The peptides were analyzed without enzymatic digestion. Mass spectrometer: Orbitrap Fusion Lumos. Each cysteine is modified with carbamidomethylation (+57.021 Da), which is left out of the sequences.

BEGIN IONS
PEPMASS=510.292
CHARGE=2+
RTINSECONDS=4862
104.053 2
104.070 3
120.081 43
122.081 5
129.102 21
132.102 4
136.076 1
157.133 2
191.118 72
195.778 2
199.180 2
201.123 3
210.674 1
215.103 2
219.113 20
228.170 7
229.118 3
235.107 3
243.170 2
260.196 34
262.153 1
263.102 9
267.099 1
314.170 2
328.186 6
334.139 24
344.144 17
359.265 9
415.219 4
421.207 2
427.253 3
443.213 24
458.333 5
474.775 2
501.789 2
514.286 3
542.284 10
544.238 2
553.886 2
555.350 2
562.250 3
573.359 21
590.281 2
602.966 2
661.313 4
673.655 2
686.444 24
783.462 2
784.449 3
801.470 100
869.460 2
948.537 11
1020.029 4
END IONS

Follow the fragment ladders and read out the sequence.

In neutral form, the 2+ precursor at m/z 510.292 has a mass of 1018.569 Da.

y series, read from the C-terminus, starting from water plus a proton (19.018):
y1 132.102: +113.084 = L/I
y2 260.196: +128.094 = K
y3 359.265: +99.069 = V
y4 458.333: +99.068 = V
y5 573.359: +115.026 = D
y6 686.444: +113.085 = L/I
y7 801.470: +115.026 = D
y8 948.537: +147.067 = F
The gap from the last y ion to the whole peptide (MH+) is 71.04, which corresponds to A

We read the b series from the N-terminus, starting from a proton (1.007):
b2 219.113: +218.106 = a gap that could be A + F
b3 334.139: +115.026 = D
b5 562.250: +228.111 = a gap that could be D + L/I, or E + V, or M + P
b6 661.313: +99.063 = V
Delta mass, final b ion to full peptide (MH+ minus water): 340.25 = residues not identified by this step

The matched peptide is AFDLDVVKL, calculated mass 1018.570 Da. These steps cannot tell L from I.

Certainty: confident
Peak annotations:
120.081 → immonium F
132.102 → y1
191.118 → a2
201.123 → int(DL-CO)
215.103 → int(DV)
219.113 → b2
228.170 → int(VK)
229.118 → int(DL)
235.107 → int(FD-CO)
243.170 → y2-NH3
260.196 → y2
263.102 → int(FD)
314.170 → int(DVV)
328.186 → int(LDV)
334.139 → b3
344.144 → int(DLD)
359.265 → y3
427.253 → int(LDVV)
443.213 → int(DLDV)
458.333 → y4
474.775 → y8 2+
544.238 → b5-H2O
555.350 → y5-H2O
562.250 → b5
573.359 → y5
661.313 → b6
686.444 → y6
783.462 → y7-H2O
784.449 → y7-NH3
801.470 → y7
948.537 → y8